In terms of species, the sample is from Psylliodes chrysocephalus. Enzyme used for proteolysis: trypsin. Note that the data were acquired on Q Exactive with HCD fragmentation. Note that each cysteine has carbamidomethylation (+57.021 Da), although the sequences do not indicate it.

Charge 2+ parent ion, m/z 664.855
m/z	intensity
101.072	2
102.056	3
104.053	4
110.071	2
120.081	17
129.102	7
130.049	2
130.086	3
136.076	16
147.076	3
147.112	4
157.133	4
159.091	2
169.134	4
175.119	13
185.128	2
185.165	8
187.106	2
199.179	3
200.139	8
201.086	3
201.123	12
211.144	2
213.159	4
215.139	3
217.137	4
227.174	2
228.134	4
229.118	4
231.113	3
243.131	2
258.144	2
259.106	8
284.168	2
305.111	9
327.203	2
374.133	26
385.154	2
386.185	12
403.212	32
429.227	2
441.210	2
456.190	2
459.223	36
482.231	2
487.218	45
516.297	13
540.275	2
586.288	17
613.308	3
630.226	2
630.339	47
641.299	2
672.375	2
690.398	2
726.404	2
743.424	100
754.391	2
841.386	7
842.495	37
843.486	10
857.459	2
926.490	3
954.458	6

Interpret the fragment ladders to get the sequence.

Neutral mass 1327.695 Da (precursor m/z 664.855, 2+).

y ladder, starting at 19.018 for water plus a proton, read from the C-terminus:
y1 175.119: +156.101 = R
y3 403.212: +228.093 = a gap that fits D + L/I, or E + V, or M + P, or N + N (order open)
y4 516.297: +113.085 = L/I
y5 630.339: +114.042 = N
y6 743.424: +113.085 = L/I
y7 842.495: +99.071 = V
Step from the final y ion to the whole peptide (MH+): 486.21 = an unread stretch

b ions read from the N-terminal end; the starting point is a proton (1.007):
b2 259.106: +258.099 = perhaps E + E
b3 374.133: +115.027 = D
b4 487.218: +113.085 = L/I
b5 586.288: +99.070 = V
b ion 926.490: +340.202 = an unread stretch
From the last b ion to the whole peptide (MH+, less water): 384.20 = an unread stretch

These steps get as far as <gap 258.099>DLVLNL<gap 228.093>R, leaving the gaps open. Read L as L or I.

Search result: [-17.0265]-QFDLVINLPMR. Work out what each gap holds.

258.099 Da is [-17.0265]-QF, whose residues add up to 258.100.
228.093 Da is PM, whose residues add up to 228.093.
Calculated mass 1327.696 Da; observed 1327.695 Da.

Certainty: firm, 99%
Marked peaks:
- 101.072: imm. Q
- 104.053: imm. M
- 120.081: imm. F
- 175.119: y1
- 185.165: int LV-CO
- 200.139: int IN-CO
- 201.123: int DL-CO
- 211.144: int LP
- 213.159: int LV
- 228.134: int IN
- 229.118: int DL
- 231.113: a2
- 259.106: b2
- 327.203: int VIN
- 374.133: b3
- 386.185: y3-NH3
- 403.212: y3
- 459.223: a4
- 487.218: b4
- 516.297: y4
- 586.288: b5
- 613.308: y5-NH3
- 630.339: y5
- 726.404: y6-NH3
- 743.424: y6
- 842.495: y7
- 926.490: b8